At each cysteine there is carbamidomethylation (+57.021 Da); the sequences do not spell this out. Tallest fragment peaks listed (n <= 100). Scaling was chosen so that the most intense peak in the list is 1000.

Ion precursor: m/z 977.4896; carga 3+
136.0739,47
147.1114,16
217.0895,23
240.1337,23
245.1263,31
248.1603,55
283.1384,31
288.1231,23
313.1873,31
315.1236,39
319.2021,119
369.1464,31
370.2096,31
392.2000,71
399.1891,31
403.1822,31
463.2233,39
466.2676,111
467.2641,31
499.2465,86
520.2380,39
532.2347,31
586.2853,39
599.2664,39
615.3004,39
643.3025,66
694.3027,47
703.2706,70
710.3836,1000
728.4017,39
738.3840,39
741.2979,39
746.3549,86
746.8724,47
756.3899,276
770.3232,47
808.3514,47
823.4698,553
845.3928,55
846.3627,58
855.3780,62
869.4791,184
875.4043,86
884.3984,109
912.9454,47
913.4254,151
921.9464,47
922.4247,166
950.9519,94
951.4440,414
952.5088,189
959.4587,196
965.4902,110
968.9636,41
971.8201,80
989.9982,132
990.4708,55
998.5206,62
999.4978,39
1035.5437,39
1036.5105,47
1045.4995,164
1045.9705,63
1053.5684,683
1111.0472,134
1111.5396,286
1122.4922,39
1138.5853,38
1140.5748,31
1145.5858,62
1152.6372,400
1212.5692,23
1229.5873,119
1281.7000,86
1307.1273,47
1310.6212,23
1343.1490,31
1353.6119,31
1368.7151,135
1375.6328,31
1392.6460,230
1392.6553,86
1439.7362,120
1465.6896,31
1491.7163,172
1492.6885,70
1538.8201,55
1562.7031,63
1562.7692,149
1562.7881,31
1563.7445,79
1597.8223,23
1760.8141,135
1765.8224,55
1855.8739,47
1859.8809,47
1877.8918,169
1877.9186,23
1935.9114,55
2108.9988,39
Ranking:
  ALQGESGIIECAYVASEVTELPFFATK [secure, 99%]
Chemical formula: C132H204N30O43S
Monoisotopic mass: 2929.4419 Da
Precursor error: +1.7 ppm
Share of listed intensity explained: 56%
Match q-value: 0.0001
Neutral mass: 2929.447 Da
Residues the ladder does not order: A1-Q3, C11-A12, S16-E17, P22-F23
Fragment matches: y6 = 710.3836; y9 = 1053.5684; y7 = 823.4698; y10 = 1152.6372; b8 = 756.3899; b13 = 1392.6460; y8 = 952.5088; b9 = 869.4791; b14 = 1491.7163; b18 = 1877.8918; b15 = 1562.7692; y12 = 1368.7151; b17-H2O = 1760.8141; y13 = 1439.7362; y3 = 319.2021; b12 = 1229.5873; y4 = 466.2676; b5 = 499.2465; p-NH3+++ = 971.8201; internal-PFF = 392.2000; b7 = 643.3025; b10 = 998.5206; y2 = 248.1603; y14 = 1538.8201; Imm-Y = 136.0739; b18-H2O = 1859.8809; b6 = 586.2853; b8-H2O = 738.3840; y9-H2O = 1035.5437; b3 = 313.1873; b4 = 370.2096; b13-NH3 = 1375.6328; b12-NH3 = 1212.5692; y1 = 147.1114

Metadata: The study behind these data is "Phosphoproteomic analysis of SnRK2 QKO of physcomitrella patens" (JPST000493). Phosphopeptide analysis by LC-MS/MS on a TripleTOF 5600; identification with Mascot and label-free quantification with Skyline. Recorded for this sample: organism: Physcomitrella patens. Enzyme: trypsin. Instrument = TripleTOF 5600.